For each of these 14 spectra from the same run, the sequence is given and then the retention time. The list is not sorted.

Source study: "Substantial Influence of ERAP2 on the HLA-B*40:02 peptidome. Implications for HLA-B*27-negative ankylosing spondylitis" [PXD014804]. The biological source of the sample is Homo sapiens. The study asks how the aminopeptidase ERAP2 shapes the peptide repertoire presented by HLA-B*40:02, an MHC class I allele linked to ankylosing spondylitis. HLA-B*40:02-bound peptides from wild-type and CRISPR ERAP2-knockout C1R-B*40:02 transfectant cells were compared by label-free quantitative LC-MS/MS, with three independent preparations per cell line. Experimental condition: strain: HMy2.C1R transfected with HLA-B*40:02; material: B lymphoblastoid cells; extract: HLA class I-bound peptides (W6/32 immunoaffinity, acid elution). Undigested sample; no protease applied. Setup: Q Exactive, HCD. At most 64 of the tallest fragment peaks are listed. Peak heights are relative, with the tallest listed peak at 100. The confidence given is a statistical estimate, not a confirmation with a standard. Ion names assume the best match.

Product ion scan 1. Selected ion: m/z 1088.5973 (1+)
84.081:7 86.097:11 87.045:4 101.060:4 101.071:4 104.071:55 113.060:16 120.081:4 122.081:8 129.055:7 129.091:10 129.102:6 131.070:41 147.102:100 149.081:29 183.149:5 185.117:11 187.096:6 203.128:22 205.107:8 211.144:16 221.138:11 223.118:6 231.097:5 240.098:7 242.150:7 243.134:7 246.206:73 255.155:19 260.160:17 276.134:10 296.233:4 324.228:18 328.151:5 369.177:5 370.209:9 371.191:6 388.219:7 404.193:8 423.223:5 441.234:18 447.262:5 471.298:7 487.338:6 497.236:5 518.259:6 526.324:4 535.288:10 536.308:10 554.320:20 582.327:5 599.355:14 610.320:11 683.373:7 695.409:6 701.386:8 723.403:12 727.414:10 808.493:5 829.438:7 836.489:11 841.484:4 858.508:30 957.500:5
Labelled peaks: 260.160: y2, 388.219: y3, 535.288: y4, 858.508: y7, 231.097: b2, 328.151: b3, 441.234: b4, 554.320: b5, 701.386: b6, 829.438: b7, 957.500: b8, 242.150: y2-H2O, 370.209: y3-H2O, 518.259: y4-NH3, 841.484: y7-NH3, 423.223: b4-H2O, 536.308: b5-H2O, 683.373: b6-H2O, 526.324: a5, 324.228: int PLI, 404.193: int FQQ, 471.298: int PLIF, 599.355: int PLIFQ, 727.414: int PLIFQQ, 86.097: Imm-L/I, 101.071: Imm-Q, 120.081: Imm-F
Ranked matches:
1) TEPLIFQQL | 99%
tR = 100.7 min

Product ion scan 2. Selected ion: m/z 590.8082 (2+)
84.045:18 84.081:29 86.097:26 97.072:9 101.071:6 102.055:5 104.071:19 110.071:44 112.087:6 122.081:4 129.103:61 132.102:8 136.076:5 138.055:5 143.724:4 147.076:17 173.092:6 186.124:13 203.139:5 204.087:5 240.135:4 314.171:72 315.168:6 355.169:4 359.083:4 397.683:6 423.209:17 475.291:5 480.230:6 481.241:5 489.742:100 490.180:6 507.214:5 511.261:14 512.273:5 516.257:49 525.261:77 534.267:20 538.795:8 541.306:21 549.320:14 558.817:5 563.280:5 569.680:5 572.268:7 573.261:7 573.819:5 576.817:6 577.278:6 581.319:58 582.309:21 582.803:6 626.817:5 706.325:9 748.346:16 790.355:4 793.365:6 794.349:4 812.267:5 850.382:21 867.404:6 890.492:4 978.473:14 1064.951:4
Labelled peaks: 132.102: y1, 203.139: y2, 475.291: y5, 423.209: b3, 480.230: b4, 577.278: b5, 706.325: b6, 793.365: b7, 850.382: b8, 978.473: b9, 489.742: b9++, 525.261: b10++, 516.257: b10-H2O++, 186.124: int GK, 84.045: Imm-E-H2O, 84.081: Imm-K-NH3, 86.097: Imm-L/I, 102.055: Imm-E, 110.071: Imm-H, 112.087: Imm-R-NH3
Ranked matches:
1) REHGPESGKAL | 99%
tR = 17.7 min

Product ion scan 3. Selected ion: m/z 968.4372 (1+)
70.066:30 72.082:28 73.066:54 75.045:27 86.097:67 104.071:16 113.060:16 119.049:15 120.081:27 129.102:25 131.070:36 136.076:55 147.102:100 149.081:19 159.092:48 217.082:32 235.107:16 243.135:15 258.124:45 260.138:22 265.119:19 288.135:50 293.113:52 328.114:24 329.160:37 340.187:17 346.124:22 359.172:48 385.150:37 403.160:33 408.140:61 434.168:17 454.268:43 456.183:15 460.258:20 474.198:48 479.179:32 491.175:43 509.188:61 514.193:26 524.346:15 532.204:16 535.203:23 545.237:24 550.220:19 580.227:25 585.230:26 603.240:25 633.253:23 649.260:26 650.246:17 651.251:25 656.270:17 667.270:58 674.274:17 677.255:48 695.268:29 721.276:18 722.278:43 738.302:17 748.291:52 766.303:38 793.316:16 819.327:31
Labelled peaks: 460.258: y4, 293.113: b2, 408.140: b3, 509.188: b4, 695.268: b5, 766.303: b6, 491.175: b4-H2O, 677.255: b5-H2O, 748.291: b6-H2O, 819.327: b7-H2O, 265.119: a2, 667.270: a5, 328.114: int EDT-H2O, 329.160: int WAA, 346.124: int EDT, 359.172: int TWA, 385.150: int DTW-H2O, 403.160: int DTW, 474.198: int DTWA, 532.204: int EDTW, 86.097: Imm-L/I, 136.076: Imm-Y, 159.092: Imm-W
Ranked matches:
1) YEDTWAAL | 98%
tR = 85.4 min

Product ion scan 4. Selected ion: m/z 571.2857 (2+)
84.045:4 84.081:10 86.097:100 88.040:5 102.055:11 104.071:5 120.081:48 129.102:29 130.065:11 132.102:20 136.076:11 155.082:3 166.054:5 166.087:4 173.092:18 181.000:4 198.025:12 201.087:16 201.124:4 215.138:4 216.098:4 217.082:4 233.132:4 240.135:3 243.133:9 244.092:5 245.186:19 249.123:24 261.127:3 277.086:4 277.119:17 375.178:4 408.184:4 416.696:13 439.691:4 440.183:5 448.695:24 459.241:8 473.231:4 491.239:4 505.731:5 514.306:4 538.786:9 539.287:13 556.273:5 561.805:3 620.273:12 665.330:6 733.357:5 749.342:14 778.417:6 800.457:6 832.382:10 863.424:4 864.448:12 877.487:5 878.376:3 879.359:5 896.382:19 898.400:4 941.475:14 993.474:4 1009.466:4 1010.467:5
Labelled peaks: 132.102: y1, 408.184: y3, 665.330: y5, 778.417: y6, 941.475: y7, 201.087: b2, 863.424: b7, 1010.467: b8, 505.731: b8++, 215.138: y2-CH4SO, 261.127: y2-H2O, 173.092: a2, 539.287: prec-CH4SO++, 84.045: Imm-E-H2O, 86.097: Imm-L/I, 102.055: Imm-E, 136.076: Imm-Y
Ranked matches:
1) AEYIRTEM[Oxidation]L | 90%
tR = 54.3 min

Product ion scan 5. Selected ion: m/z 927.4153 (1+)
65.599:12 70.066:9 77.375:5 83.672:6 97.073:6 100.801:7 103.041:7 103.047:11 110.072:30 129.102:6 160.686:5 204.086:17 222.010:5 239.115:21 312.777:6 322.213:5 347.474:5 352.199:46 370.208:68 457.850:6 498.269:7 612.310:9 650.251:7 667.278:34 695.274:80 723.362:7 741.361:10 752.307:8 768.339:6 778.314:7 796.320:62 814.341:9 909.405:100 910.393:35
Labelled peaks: 370.208: y3, 498.269: y5, 612.310: y6, 741.361: y7, 695.274: b7, 796.320: b8, 352.199: y3-H2O, 778.314: b8-H2O, 667.278: a7, 909.405: prec-H2O, 910.393: prec-NH3, 239.115: int HT, 110.072: Imm-H
Ranked matches:
1) GEENGAHTI | 99%
tR = 24.5 min

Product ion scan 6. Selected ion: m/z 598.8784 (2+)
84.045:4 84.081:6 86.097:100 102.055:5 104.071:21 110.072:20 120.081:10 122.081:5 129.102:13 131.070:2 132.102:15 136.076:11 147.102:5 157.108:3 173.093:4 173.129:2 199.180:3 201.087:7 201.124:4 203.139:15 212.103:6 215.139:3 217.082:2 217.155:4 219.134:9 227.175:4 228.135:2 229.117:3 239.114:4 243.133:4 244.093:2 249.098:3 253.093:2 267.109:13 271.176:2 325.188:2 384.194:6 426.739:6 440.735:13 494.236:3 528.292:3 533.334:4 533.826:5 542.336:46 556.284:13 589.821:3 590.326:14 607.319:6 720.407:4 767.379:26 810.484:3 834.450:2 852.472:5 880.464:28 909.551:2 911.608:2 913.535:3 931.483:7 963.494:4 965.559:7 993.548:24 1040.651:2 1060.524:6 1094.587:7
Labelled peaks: 132.102: y1, 911.608: y8, 1040.651: y9, 810.484: b7, 909.551: b8, 533.334: b9++, 271.176: y2-NH3, 84.045: Imm-E-H2O, 86.097: Imm-L/I, 102.055: Imm-E
Ranked matches:
1) REIIINAVRI | 98%
tR = 69.0 min

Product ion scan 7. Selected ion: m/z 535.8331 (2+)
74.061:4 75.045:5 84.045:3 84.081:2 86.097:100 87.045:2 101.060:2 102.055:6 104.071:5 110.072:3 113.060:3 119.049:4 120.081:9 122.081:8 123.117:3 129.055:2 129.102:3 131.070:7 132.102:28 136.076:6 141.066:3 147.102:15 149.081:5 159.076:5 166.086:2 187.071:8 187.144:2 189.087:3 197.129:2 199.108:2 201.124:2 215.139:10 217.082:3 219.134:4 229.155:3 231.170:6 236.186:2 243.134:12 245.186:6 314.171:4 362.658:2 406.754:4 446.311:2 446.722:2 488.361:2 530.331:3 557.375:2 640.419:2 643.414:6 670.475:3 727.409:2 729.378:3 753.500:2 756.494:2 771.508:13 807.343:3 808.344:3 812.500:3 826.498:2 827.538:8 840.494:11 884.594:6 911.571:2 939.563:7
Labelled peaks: 132.102: y1, 231.170: y2, 557.375: y5, 771.508: y7, 884.594: y8, 187.071: b2, 727.409: b7, 840.494: b8, 939.563: b9, 753.500: y7-H2O, 159.076: a2, 812.500: a8, 911.571: a9, 187.144: int IT-CO, 197.129: int IT-H2O, 215.139: int IT, 243.134: int EI, 74.061: Imm-T, 84.045: Imm-E-H2O, 86.097: Imm-L/I, 102.055: Imm-E
Ranked matches:
1) GEITLRGLVL | 99%
tR = 91.9 min

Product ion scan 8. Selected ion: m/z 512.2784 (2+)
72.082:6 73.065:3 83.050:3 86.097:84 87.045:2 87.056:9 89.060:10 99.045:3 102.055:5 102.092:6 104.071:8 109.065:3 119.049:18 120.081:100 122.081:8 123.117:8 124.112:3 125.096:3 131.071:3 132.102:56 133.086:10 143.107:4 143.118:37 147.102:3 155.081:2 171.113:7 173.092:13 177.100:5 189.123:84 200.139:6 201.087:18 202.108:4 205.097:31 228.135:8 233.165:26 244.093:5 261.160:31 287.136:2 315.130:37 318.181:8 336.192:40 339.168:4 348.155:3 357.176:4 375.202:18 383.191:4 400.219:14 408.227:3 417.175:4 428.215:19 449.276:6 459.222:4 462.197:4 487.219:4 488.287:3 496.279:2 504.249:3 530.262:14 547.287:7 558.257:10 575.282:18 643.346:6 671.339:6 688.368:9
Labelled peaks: 132.102: y1, 189.123: y2, 336.192: y3, 449.276: y4, 201.087: b2, 315.130: b3, 428.215: b4, 575.282: b5, 688.368: b6, 171.113: y2-H2O, 318.181: y3-H2O, 558.257: b5-NH3, 671.339: b6-NH3, 173.092: a2, 287.136: a3, 400.219: a4, 547.287: a5, 200.139: int NL-CO, 205.097: int FG, 228.135: int NL, 233.165: int LF-CO, 244.093: int EN, 261.160: int LF, 339.168: int ENL-H2O, 357.176: int ENL, 375.202: int NLF, 408.227: int FIF, 488.287: int NLFI, 504.249: int ENLF, 86.097: Imm-L/I, 87.056: Imm-N, 102.055: Imm-E, 120.081: Imm-F
Ranked matches:
1) AENLFIFGL | 99%
tR = 121.0 min

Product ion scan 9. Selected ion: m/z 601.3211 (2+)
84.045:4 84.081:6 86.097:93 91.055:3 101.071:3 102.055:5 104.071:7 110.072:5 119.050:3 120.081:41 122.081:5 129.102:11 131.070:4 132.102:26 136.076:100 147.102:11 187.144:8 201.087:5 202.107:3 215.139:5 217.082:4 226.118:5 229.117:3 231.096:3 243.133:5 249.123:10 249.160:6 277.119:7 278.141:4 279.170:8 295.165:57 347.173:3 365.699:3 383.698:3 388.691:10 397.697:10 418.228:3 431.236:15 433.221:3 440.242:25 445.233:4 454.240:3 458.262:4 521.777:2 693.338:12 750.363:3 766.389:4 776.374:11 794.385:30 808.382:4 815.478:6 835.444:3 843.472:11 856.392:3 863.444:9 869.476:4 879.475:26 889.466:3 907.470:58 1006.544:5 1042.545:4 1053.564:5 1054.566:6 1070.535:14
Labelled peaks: 132.102: y1, 295.165: y2, 1054.566: y8, 277.119: b2, 433.221: b3, 693.338: b5, 347.173: b5++, 794.385: b6, 397.697: b6++, 907.470: b7, 454.240: b7++, 1070.535: b8, 776.374: b6-H2O, 388.691: b6-H2O++, 843.472: b7-CH4SO, 889.466: b7-H2O, 445.233: b7-H2O++, 249.123: a2, 766.389: a6, 879.475: a7, 1042.545: a8, 187.144: int TI-CO, 215.139: int TI, 84.045: Imm-E-H2O, 86.097: Imm-L/I, 102.055: Imm-E, 120.081: Imm-F, 136.076: Imm-Y
Ranked matches:
1) FERLM[Oxidation]TIYL | 99%
tR = 83.0 min

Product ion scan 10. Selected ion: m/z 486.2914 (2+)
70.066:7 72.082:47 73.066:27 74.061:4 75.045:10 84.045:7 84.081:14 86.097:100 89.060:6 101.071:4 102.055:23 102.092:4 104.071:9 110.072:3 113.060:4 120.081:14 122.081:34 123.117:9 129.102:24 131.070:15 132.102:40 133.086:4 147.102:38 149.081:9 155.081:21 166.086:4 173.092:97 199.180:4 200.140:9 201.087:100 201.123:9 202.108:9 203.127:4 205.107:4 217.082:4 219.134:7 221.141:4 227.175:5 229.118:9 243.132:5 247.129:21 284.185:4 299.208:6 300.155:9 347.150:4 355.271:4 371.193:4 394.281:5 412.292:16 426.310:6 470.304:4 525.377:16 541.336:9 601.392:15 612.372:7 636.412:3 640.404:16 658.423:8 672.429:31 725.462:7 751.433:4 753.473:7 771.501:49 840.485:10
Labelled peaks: 132.102: y1, 247.129: y2, 601.392: y5, 672.429: y6, 771.501: y7, 201.087: b2, 300.155: b3, 371.193: b4, 612.372: b6, 725.462: b7, 840.485: b8, 229.118: y2-H2O, 173.092: a2, 199.180: int LL-CO, 200.140: int AK, 227.175: int LL, 299.208: int VAK, 355.271: int KLL, 412.292: int VAKL, 426.310: int AKLL, 72.082: Imm-V, 84.045: Imm-E-H2O, 84.081: Imm-K-NH3, 86.097: Imm-L/I, 102.055: Imm-E
Ranked matches:
1) AEVAKLLDL | 99%
tR = 84.7 min

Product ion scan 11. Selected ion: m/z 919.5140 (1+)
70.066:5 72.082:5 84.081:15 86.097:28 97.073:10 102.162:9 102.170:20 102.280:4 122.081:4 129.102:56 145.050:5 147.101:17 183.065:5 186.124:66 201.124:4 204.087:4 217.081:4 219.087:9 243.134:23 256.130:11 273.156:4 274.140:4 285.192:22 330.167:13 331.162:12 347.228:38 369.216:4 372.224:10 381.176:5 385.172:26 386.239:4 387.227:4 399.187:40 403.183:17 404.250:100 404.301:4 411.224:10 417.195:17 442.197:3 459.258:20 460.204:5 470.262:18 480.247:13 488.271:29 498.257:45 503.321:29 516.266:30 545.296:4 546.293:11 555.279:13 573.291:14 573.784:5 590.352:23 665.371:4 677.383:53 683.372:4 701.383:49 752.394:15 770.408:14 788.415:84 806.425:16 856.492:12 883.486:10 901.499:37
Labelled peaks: 347.228: y3, 404.250: y4, 503.321: y5, 590.352: y6, 677.383: y7, 806.425: y8, 243.134: b2, 330.167: b3, 417.195: b4, 516.266: b5, 573.291: b6, 701.383: b7, 788.415: b8, 201.124: y2-H2O, 386.239: y4-H2O, 387.227: y4-NH3, 399.187: b4-H2O, 498.257: b5-H2O, 555.279: b6-H2O, 683.372: b7-H2O, 770.408: b8-H2O, 488.271: a5, 545.296: a6, 901.499: prec-H2O, 186.124: int GK, 217.081: int ES, 256.130: int SSV-H2O, 273.156: int GKS, 274.140: int SSV, 285.192: int VGK, 331.162: int SSVG, 372.224: int SVGK, 403.183: int ESSV, 72.082: Imm-V, 84.081: Imm-K-NH3, 86.097: Imm-L/I
Ranked matches:
1) IESSVGKSL | 99%
tR = 39.1 min

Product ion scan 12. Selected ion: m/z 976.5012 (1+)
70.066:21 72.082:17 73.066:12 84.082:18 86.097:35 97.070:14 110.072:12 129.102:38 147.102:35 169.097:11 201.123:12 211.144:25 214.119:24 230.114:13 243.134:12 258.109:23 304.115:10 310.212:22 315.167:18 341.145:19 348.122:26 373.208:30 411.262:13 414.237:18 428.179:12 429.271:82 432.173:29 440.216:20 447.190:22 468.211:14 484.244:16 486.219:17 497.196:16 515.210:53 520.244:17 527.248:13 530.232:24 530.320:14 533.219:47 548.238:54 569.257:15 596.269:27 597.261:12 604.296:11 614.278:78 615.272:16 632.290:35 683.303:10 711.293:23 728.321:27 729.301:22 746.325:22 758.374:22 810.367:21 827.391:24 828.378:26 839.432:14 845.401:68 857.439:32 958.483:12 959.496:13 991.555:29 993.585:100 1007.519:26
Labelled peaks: 429.271: y4, 530.320: y5, 348.122: b3, 447.190: b4, 548.238: b5, 758.374: b7, 857.439: b8, 201.123: y2-H2O, 411.262: y4-H2O, 530.232: b5-H2O, 839.432: b8-H2O, 520.244: a5, 958.483: prec-H2O, 310.212: int PLV, 70.066: Imm-P, 72.082: Imm-V, 86.097: Imm-L/I
Ranked matches:
1) AEM[Oxidation]VTPLVT | 98%
Apparently also in the isolation window: SSEQTVNVL (1+), giving 304.115: b3, 432.173: b4, 533.219: b5, 632.290: b6, 845.401: b8
tR = 57.0 min

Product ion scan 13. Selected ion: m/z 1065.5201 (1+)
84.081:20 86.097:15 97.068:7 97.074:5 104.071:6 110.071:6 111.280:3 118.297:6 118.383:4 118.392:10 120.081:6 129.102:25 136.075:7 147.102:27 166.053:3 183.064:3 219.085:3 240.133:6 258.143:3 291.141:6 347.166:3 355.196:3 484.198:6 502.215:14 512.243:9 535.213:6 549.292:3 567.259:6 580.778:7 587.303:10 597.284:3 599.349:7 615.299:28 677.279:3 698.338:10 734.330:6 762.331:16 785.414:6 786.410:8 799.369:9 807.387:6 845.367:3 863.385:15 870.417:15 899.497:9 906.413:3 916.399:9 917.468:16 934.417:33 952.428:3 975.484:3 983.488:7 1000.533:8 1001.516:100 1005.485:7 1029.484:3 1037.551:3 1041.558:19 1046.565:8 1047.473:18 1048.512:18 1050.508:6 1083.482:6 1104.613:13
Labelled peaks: 258.143: b2, 502.215: b4, 615.299: b5, 762.331: b6, 863.385: b7, 934.417: b8, 484.198: b4-H2O, 597.284: b5-H2O, 698.338: b6-CH4SO, 845.367: b7-H2O, 870.417: b8-CH4SO, 916.399: b8-H2O, 587.303: a5, 1001.516: prec-CH4SO, 84.081: Imm-K-NH3, 86.097: Imm-L/I
Ranked matches:
1) KEEDIM[Oxidation]TAL | 90%
tR = 49.6 min

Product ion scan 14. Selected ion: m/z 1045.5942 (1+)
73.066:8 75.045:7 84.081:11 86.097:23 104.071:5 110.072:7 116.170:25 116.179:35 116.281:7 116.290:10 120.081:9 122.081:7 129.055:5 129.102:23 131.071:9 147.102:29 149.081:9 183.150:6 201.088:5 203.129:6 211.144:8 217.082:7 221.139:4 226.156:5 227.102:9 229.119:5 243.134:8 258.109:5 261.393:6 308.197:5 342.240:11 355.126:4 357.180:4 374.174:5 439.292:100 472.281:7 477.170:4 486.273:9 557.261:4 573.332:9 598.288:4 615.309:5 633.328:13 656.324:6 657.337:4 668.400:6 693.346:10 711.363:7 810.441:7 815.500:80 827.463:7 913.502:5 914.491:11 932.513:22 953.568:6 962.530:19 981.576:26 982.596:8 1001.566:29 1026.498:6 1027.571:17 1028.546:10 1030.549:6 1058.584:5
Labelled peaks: 815.500: y7, 486.273: b4, 615.309: b5, 827.463: b7, 914.491: b8, 598.288: b5-NH3, 711.363: b6-NH3, 810.441: b7-NH3, 1027.571: prec-H2O, 86.097: Imm-L/I
Ranked matches:
1) TEVRELVSL | 99%
tR = 71.0 min